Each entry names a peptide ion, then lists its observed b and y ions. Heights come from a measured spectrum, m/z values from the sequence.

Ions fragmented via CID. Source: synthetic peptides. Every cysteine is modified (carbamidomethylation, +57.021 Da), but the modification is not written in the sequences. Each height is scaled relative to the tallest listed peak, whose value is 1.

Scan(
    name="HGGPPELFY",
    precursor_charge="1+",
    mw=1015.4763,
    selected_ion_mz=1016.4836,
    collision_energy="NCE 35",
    mz_array=np.array([329.150, 349.162, 442.234, 446.215, 571.276, 575.257, 668.329, 688.341, 765.382, 822.403, 835.410, 879.425]),
    intensity_array=np.array([0.01, 0.01, 0.01, 0.01, 0.01, 0.11, 0.04, 0.31, 0.77, 0.30, 1.00, 0.10]),
    ion=["y2", "b4", "y3", "b5", "y4", "b6", "y5", "b7", "y6", "y7", "b8", "y8"]
)

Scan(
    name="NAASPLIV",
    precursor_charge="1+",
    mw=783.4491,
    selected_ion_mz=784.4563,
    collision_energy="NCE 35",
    mz_array=np.array([231.170, 257.124, 344.156, 344.254, 441.209, 441.307, 528.339, 554.293, 599.376, 667.377, 670.413]),
    intensity_array=np.array([0.01, 0.01, 0.04, 0.04, 0.58, 0.58, 0.17, 0.15, 0.05, 1.00, 0.01]),
    ion=["y2", "b3", "b4", "y3", "b5", "y4", "y5", "b6", "y6", "b7", "y7"]
)

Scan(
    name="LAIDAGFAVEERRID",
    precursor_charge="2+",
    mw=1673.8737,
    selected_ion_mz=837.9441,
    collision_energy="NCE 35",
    mz_array=np.array([247.129, 298.213, 403.230, 413.239, 484.277, 494.265, 541.298, 559.331, 567.799, 596.309, 631.828, 688.366, 688.374, 689.341, 714.883, 745.884, 759.404, 771.425, 781.402, 817.416, 858.472, 916.485, 987.515, 987.522, 1116.557, 1134.590, 1191.612, 1262.649, 1272.658, 1377.676, 1428.759, 1490.760, 1561.797]),
    intensity_array=np.array([0.01, 0.01, 0.02, 0.01, 0.01, 0.01, 0.02, 0.08, 0.01, 0.03, 1.00, 0.07, 0.07, 0.07, 0.32, 0.03, 0.03, 0.17, 0.08, 0.04, 0.01, 0.01, 0.03, 0.03, 0.02, 0.01, 0.01, 0.01, 0.02, 0.01, 0.01, 0.01, 0.01]),
    ion=["y2", "b3", "y3", "b4", "b5", "y8^2", "b6", "y4", "y9^2", "y10^2", "y11^2", "b7", "y5", "y12^2", "b13^2", "y13^2", "b8", "b14^2", "y14^2", "y6", "b9", "y7", "b10", "y8", "b11", "y9", "y10", "y11", "b12", "y12", "b13", "y13", "y14"]
)

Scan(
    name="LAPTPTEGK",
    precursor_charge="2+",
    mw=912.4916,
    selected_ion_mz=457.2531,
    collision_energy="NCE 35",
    mz_array=np.array([147.113, 185.128, 204.134, 266.142, 282.181, 316.666, 333.177, 365.193, 383.229, 400.711, 434.225, 480.282, 531.277, 581.329, 632.325, 710.372, 729.378, 767.393, 800.415]),
    intensity_array=np.array([0.01, 0.06, 0.01, 0.01, 0.01, 0.01, 0.01, 1.00, 0.01, 0.01, 0.01, 0.01, 0.04, 0.01, 0.01, 0.01, 0.22, 0.01, 0.01]),
    ion=["y1", "b2", "y2", "y5^2", "b3", "y6^2", "y3", "y7^2", "b4", "y8^2", "y4", "b5", "y5", "b6", "y6", "b7", "y7", "b8", "y8"]
)

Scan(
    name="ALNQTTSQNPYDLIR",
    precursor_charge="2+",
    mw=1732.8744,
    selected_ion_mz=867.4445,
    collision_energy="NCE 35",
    mz_array=np.array([288.203, 299.171, 401.287, 427.230, 516.314, 528.278, 553.285, 629.325, 654.333, 679.377, 716.357, 718.362, 775.384, 776.430, 844.416, 890.473, 958.459, 1018.532, 1055.512, 1105.564, 1206.611, 1218.575, 1307.659, 1333.602, 1435.718, 1446.686, 1549.760, 1559.770]),
    intensity_array=np.array([0.08, 0.02, 0.17, 0.05, 0.15, 0.09, 0.01, 0.08, 0.01, 0.05, 0.05, 0.09, 0.32, 1.00, 0.20, 0.71, 0.31, 0.21, 0.01, 0.48, 0.38, 0.06, 0.25, 0.12, 0.03, 0.07, 0.01, 0.14]),
    ion=["y2", "b3", "y3", "b4", "y4", "b5", "y9^2", "b6", "y11^2", "y5", "b7", "y12^2", "y13^2", "y6", "b8", "y7", "b9", "y8", "b10", "y9", "y10", "b11", "y11", "b12", "y12", "b13", "y13", "b14"]
)

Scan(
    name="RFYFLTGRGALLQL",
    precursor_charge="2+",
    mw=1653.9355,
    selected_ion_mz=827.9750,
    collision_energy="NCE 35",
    mz_array=np.array([260.160, 304.177, 373.245, 443.235, 467.240, 486.329, 521.285, 521.324, 549.796, 557.366, 585.314, 594.859, 614.309, 614.387, 641.856, 676.390, 698.398, 727.393, 749.924, 828.440, 885.462, 928.557, 1041.563, 1041.641, 1098.584, 1169.621, 1188.710, 1282.705, 1351.773, 1395.790, 1498.842, 1523.848]),
    intensity_array=np.array([0.08, 0.04, 0.07, 0.01, 0.16, 0.04, 0.50, 0.50, 0.12, 0.01, 0.13, 0.02, 0.21, 0.21, 0.37, 0.18, 1.00, 0.36, 0.26, 0.01, 0.18, 0.40, 0.59, 0.59, 0.03, 0.02, 0.35, 0.03, 0.55, 0.02, 0.81, 0.01]),
    ion=["y2", "b2", "y3", "b7^2", "b3", "y4", "b8^2", "y10^2", "b9^2", "y5", "b10^2", "y11^2", "b4", "y6", "b11^2", "y12^2", "b12^2", "b5", "y13^2", "b6", "b7", "y9", "b8", "y10", "b9", "b10", "y11", "b11", "y12", "b12", "y13", "b13"]
)

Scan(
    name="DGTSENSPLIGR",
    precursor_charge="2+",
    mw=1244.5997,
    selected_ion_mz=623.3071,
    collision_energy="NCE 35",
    mz_array=np.array([175.119, 232.140, 274.103, 321.700, 345.224, 361.135, 443.243, 458.309, 486.759, 490.178, 537.283, 555.361, 565.794, 604.221, 642.393, 691.253, 756.436, 788.306, 885.479, 901.390, 972.511, 1014.474, 1071.495, 1073.559, 1130.580]),
    intensity_array=np.array([0.01, 0.86, 0.10, 0.01, 0.27, 0.03, 0.01, 0.05, 0.03, 0.19, 0.19, 1.00, 0.07, 0.12, 0.58, 0.15, 0.59, 0.01, 0.27, 0.12, 0.26, 0.58, 0.04, 0.01, 0.01]),
    ion=["y1", "y2", "b3", "y6^2", "y3", "b4", "y8^2", "y4", "y9^2", "b5", "y10^2", "y5", "y11^2", "b6", "y6", "b7", "y7", "b8", "y8", "b9", "y9", "b10", "b11", "y10", "y11"]
)

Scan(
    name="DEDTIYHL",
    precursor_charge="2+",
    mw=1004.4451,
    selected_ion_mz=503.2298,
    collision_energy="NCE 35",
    mz_array=np.array([245.077, 269.161, 273.158, 360.104, 381.195, 432.224, 437.682, 445.716, 461.151, 545.308, 574.235, 646.356, 737.299, 761.383, 874.358, 890.425]),
    intensity_array=np.array([0.45, 0.08, 0.01, 0.19, 0.01, 0.56, 0.21, 0.04, 0.25, 0.29, 0.17, 0.29, 0.05, 1.00, 0.12, 0.01]),
    ion=["b2", "y2", "y4^2", "b3", "y6^2", "y3", "b7^2", "y7^2", "b4", "y4", "b5", "y5", "b6", "y6", "b7", "y7"]
)

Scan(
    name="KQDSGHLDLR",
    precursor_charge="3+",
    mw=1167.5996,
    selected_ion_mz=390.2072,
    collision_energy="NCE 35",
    mz_array=np.array([129.084, 175.119, 202.119, 230.114, 257.161, 258.624, 258.661, 288.203, 327.154, 327.190, 372.188, 383.696, 399.217, 403.230, 441.209, 456.730, 459.220, 497.751, 516.241, 516.314, 520.760, 653.300, 653.373, 710.394, 766.384, 797.426, 881.411, 912.453]),
    intensity_array=np.array([0.09, 0.03, 0.01, 0.01, 0.01, 0.02, 0.02, 1.00, 0.24, 0.24, 0.12, 0.01, 0.27, 0.16, 0.69, 0.17, 0.01, 0.01, 0.32, 0.32, 0.30, 0.04, 0.04, 0.01, 0.01, 0.01, 0.01, 0.01]),
    ion=["b2^2", "y1", "y3^2", "b4^2", "b2", "b5^2", "y4^2", "y2", "b6^2", "y5^2", "b3", "b7^2", "y7^2", "y3", "b8^2", "y8^2", "b4", "b9^2", "b5", "y4", "y9^2", "b6", "y5", "y6", "b7", "y7", "b8", "y8"]
)

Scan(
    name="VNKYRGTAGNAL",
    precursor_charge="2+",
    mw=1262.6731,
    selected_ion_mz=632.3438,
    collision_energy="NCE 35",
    mz_array=np.array([203.139, 214.119, 317.182, 342.214, 374.203, 410.227, 445.241, 474.257, 505.277, 525.788, 531.278, 566.797, 582.810, 603.310, 661.378, 718.399, 759.411, 819.447, 890.484, 922.474, 947.506, 1050.569, 1061.549, 1132.586, 1164.612]),
    intensity_array=np.array([0.01, 0.05, 0.01, 0.03, 0.01, 0.01, 0.03, 0.01, 0.04, 0.25, 0.27, 1.00, 0.17, 0.02, 0.08, 0.01, 0.06, 0.04, 0.12, 0.20, 0.05, 0.08, 0.03, 0.01, 0.01]),
    ion=["y2", "b2", "y3", "b3", "y4", "b7^2", "y5", "b9^2", "b4", "y10^2", "b10^2", "b11^2", "y11^2", "y7", "b5", "b6", "y8", "b7", "b8", "y9", "b9", "y10", "b10", "b11", "y11"]
)

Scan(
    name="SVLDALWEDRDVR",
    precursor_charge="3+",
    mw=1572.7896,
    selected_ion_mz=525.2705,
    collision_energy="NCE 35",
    mz_array=np.array([175.119, 187.108, 195.111, 273.161, 274.187, 300.192, 330.675, 389.214, 395.196, 415.219, 486.256, 488.236, 544.778, 545.315, 580.296, 593.299, 599.340, 637.810, 650.812, 660.342, 700.346, 743.886, 785.419, 789.385, 914.462, 1029.489]),
    intensity_array=np.array([0.02, 0.72, 0.01, 0.03, 0.42, 0.17, 0.05, 0.02, 0.11, 0.08, 0.08, 0.44, 0.34, 0.34, 0.45, 0.04, 0.10, 1.00, 0.43, 0.01, 0.03, 0.04, 0.03, 0.01, 0.02, 0.01]),
    ion=["y1", "b2", "y3^2", "y4^2", "y2", "b3", "y5^2", "y3", "y6^2", "b4", "b5", "y7^2", "y8^2", "y4", "y9^2", "b10^2", "b6", "y10^2", "b11^2", "y5", "b12^2", "y12^2", "b7", "y6", "b8", "b9"]
)

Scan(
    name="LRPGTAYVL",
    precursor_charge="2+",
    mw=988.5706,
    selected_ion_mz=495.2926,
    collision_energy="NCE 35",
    mz_array=np.array([231.170, 263.161, 270.192, 298.679, 380.211, 394.234, 424.267, 429.745, 438.751, 465.271, 525.314, 566.318, 596.352, 623.340, 720.393, 759.415, 858.483, 876.494]),
    intensity_array=np.array([0.07, 0.01, 0.15, 0.01, 0.10, 0.02, 0.01, 1.00, 0.01, 0.01, 0.02, 0.01, 0.03, 0.01, 0.25, 0.20, 0.18, 0.01]),
    ion=["y2", "b5^2", "b2", "b6^2", "b7^2", "y3", "b4", "b8^2", "y8^2", "y4", "b5", "y5", "b6", "y6", "y7", "b7", "b8", "y8"]
)

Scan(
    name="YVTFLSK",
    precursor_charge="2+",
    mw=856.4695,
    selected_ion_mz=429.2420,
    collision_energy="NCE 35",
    mz_array=np.array([147.113, 234.145, 263.139, 298.176, 347.229, 364.187, 494.297, 511.255, 595.345, 624.339, 694.413, 711.371]),
    intensity_array=np.array([0.01, 0.02, 0.26, 0.01, 0.01, 0.02, 0.07, 0.01, 1.00, 0.01, 0.05, 0.01]),
    ion=["y1", "y2", "b2", "y5^2", "y3", "b3", "y4", "b4", "y5", "b5", "y6", "b6"]
)

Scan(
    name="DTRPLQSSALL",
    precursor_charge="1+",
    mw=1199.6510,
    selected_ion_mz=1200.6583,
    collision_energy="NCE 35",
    mz_array=np.array([373.183, 470.236, 490.287, 583.320, 618.346, 711.378, 731.430, 798.410, 828.483, 885.442, 956.480, 984.584, 1069.564, 1085.631]),
    intensity_array=np.array([0.01, 0.01, 0.01, 0.01, 0.01, 0.01, 0.01, 0.01, 0.01, 0.01, 0.01, 0.01, 0.03, 1.00]),
    ion=["b3", "b4", "y5", "b5", "y6", "b6", "y7", "b7", "y8", "b8", "b9", "y9", "b10", "y10"]
)